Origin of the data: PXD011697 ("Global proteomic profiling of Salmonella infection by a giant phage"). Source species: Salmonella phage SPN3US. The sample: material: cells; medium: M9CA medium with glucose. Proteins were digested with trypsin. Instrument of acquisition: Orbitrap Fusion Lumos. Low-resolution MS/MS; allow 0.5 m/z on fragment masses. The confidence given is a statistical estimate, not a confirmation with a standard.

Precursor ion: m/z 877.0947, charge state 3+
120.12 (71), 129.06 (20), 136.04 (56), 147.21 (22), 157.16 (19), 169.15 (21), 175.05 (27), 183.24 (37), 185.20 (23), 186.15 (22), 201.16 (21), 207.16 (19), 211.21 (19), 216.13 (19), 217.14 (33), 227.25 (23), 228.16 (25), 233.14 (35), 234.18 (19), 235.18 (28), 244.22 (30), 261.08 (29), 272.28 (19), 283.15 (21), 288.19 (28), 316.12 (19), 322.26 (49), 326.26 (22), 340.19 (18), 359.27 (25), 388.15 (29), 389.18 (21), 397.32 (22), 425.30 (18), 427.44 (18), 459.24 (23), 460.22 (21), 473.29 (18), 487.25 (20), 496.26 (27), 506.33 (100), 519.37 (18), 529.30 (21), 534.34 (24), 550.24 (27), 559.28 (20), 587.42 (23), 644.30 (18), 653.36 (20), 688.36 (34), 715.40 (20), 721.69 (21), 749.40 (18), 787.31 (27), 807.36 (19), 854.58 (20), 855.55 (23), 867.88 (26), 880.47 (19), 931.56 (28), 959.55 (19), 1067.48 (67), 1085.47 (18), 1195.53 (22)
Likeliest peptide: DTNGVYVVPAFTGLGAPYWDPYAR
Estimated probability: 0.90
Alternatives: none
Modifications: none; Elemental formula: C124H173N29O35; Calculated monoisotopic mass: 2628.2649 Da; Share of listed intensity explained: 35%; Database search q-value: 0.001; Residues whose order the peaks leave open: D1-T2, N3-G4, Y6-V7, V8-L14, G15-A16, P17-Y18, W19-D20, P21-A23
Matched peaks: 506.33: y4, 120.12: imm(F), 1067.48: y8, 136.04: imm(Y), 217.14: b2, 244.22: b5^2, 388.15: b4, 175.05: y1, 228.16: y2-H2O, 534.34: y8^2, 459.24: a5, 1195.53: y10, 487.25: b5, 157.16: y1-H2O, 807.36: y6, 749.40: b7